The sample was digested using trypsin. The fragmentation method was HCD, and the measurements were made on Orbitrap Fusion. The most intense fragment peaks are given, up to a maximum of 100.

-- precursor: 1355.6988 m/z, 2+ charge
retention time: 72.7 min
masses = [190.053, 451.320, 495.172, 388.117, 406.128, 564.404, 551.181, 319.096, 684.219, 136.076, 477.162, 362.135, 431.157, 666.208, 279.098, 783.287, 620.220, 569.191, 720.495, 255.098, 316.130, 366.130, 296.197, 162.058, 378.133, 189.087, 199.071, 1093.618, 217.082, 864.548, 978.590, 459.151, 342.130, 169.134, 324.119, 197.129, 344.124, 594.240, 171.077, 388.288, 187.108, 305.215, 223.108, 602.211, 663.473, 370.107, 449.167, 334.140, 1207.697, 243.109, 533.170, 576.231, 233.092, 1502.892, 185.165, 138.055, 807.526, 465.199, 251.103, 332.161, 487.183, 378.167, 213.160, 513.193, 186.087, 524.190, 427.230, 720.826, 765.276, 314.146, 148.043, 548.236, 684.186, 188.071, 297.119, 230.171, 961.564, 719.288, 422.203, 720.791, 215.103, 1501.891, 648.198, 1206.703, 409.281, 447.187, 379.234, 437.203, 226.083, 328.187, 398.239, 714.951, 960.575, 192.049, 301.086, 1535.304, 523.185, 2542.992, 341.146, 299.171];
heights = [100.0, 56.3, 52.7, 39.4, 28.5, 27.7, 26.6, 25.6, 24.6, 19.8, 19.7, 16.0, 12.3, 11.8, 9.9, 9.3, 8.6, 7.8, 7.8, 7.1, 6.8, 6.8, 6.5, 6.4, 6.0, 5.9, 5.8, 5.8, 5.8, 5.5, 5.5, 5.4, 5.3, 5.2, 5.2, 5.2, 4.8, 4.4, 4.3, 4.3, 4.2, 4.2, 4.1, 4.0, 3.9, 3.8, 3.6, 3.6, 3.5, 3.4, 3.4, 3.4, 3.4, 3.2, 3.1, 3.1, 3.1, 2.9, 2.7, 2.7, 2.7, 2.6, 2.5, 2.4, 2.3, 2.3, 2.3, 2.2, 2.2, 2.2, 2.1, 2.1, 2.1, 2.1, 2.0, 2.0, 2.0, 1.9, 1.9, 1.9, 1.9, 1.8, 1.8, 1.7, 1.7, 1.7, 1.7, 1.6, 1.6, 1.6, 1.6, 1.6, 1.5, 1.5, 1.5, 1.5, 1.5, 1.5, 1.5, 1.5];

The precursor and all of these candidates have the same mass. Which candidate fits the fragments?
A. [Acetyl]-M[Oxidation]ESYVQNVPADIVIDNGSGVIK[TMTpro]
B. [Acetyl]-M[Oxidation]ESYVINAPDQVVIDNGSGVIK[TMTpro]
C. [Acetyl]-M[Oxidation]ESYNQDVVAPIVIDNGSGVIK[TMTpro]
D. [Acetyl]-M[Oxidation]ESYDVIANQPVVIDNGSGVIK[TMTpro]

D.

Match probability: 99%
Fragment annotation: {"y1": 451.320, "y2": 564.404, "y3": 663.473, "y4": 720.495, "y5": 807.526, "y6": 864.548, "y7": 978.590, "y8": 1093.618, "y9": 1206.703, "y12": 1501.891, "b1": 190.053, "b2": 319.096, "b3": 406.128, "b4": 569.191, "b5": 684.219, "b6": 783.287, "y7-H2O": 960.575, "y7-NH3": 961.564, "b2-CH4SO": 255.098, "b2-H2O": 301.086, "b3-CH4SO": 342.130, "b3-H2O": 388.117, "b4-H2O": 551.181, "b5-CH4SO": 620.220, "b5-H2O": 666.208, "b6-CH4SO": 719.288, "b6-H2O": 765.276, "a1": 162.058, "a3": 378.133, "internal-PV-CO": 169.134, "internal-VI-CO": 185.165, "internal-AN": 186.087, "internal-DV-CO": 187.108, "internal-ES-CO": 189.087, "internal-PV": 197.129, "internal-ES-H2O": 199.071, "internal-VI": 213.160, "internal-DV": 215.103, "internal-ES": 217.082, "internal-SY-CO": 223.108, "internal-SY-H2O": 233.092, "internal-NQ": 243.109, "internal-SY": 251.103, "internal-YD": 279.098, "internal-PVV": 296.197, "internal-IAN": 299.171, "internal-ANQ": 314.146, "internal-DVI": 328.187, "internal-SYD": 366.130, "internal-YDV": 378.167, "internal-VIAN": 398.239, "internal-PVVI": 409.281, "internal-IANQ": 427.230, "internal-SYDV": 465.199, "internal-ESYD": 495.172, "imm Y": 136.076, "tag ion": 305.215, "y12 isotope": 1502.892}